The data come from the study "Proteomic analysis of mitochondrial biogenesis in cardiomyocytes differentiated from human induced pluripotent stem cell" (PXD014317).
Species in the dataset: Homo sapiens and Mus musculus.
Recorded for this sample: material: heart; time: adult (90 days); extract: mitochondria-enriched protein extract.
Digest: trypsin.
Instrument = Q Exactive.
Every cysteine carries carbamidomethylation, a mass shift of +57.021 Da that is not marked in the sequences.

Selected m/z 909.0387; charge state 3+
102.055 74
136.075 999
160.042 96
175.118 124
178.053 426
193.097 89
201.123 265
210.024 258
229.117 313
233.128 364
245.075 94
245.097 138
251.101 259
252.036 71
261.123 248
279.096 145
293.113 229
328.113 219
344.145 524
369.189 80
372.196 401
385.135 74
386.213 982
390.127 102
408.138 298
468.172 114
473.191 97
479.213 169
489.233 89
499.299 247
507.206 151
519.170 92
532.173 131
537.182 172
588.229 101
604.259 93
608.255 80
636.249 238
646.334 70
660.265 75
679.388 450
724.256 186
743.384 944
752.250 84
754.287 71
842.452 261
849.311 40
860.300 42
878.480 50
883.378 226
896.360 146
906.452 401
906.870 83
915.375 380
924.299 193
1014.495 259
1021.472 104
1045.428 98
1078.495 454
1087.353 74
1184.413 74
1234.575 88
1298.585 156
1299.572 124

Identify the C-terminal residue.
It is arginine (R).

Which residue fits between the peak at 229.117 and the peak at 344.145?
That is a gap of 115.028, so it matches aspartate (D) (residue mass 115.027).

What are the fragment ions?
175.118 y1, 386.213 y3, 499.299 y4, 646.334 y5, 743.384 y6, 372.196 y6^2, 906.452 y7, 1021.472 y8, 1078.495 y9, 1298.585 y11, 915.375 y16^2, 1045.428 y18^2, 229.117 b2, 344.145 b3, 507.206 b4, 636.249 b5, 896.360 b7, 369.189 y3-NH3, 679.388 y6-CH4SO, 842.452 y7-CH4SO, 1014.495 y9-CH4SO, 1234.575 y11-CH4SO, 883.378 y16-CH4SO^2, 201.123 a2, 479.213 a4, 608.255 a5, 233.128 internal PY-CO, 245.075 internal ED, 245.097 internal PM[Oxidation], 251.101 internal DY-CO, 261.123 internal PY, 279.096 internal DY, 293.113 internal YE, 328.113 internal PDD, 385.135 internal PDDG, 390.127 internal EDY-H2O, 408.138 internal EDY, 537.182 internal EDYE, 588.229 internal PYPDD, 102.055 immonium E, 136.075 immonium Y

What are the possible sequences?
VEDYEPYPDDGM[Oxidation]GYGDYPM[Oxidation]LPNR
Reliability: high
Runners-up: -

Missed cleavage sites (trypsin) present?
Zero missed sites.

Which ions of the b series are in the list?
b2, b3, b4, b5 and b7.